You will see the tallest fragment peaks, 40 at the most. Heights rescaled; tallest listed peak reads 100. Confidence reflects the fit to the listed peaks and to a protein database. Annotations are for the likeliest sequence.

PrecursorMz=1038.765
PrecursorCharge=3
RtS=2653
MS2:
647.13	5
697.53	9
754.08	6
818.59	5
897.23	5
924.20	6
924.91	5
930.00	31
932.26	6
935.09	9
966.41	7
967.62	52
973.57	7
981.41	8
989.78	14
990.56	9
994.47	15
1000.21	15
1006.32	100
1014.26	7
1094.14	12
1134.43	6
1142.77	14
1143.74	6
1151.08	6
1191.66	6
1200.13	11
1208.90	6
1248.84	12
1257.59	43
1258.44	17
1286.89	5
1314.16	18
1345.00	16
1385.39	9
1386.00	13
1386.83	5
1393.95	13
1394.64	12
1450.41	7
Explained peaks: 697.53 -> y12²⁺, 754.08 -> y13²⁺, 818.59 -> y14²⁺, 966.41 -> y16²⁺, 1142.77 -> y19²⁺, 1200.13 -> y20²⁺, 1257.59 -> y21²⁺, 1314.16 -> y22²⁺, 930.00 -> y23³⁺, 1094.14 -> y19-H3PO4²⁺, 1151.08 -> y20-H3PO4²⁺, 1345.00 -> y23-H3PO4²⁺, 897.23 -> y23-H3PO4³⁺, 967.62 -> y24³⁺ or b16-H2O²⁺, 1393.95 -> y23²⁺ or y12, 1006.32 -> precursor-H3PO4³⁺
What it could be: {"DVIC[+57.0215]IDNDS[+79.9663]AS[+79.9663]EELTEKDTQESQSLK": "20%", "DVIC[+57.0215]IDNDSAS[+79.9663]EELTEKDTQES[+79.9663]QSLK": "15%", "DVIC[+57.0215]IDNDS[+79.9663]ASEELTEKDTQES[+79.9663]QSLK": "15%", "DVIC[+57.0215]IDNDSASEELT[+79.9663]EKDTQES[+79.9663]QSLK": "5%", "something else": "45%"}
Localization is not certain.
Precursor neutral mass: 3113.273 Da

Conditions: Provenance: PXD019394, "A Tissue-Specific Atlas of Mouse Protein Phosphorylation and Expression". Sample from Mus musculus. Experimental condition: run type: fraction series; material: testis; extract: phosphopeptides, SCX-IMAC enrichment; fraction: 4. Proteins were cut into peptides with trypsin. Instrument: LTQ Orbitrap (fragmentation by CID). Fragment masses are of low resolution, good to about 0.5 m/z.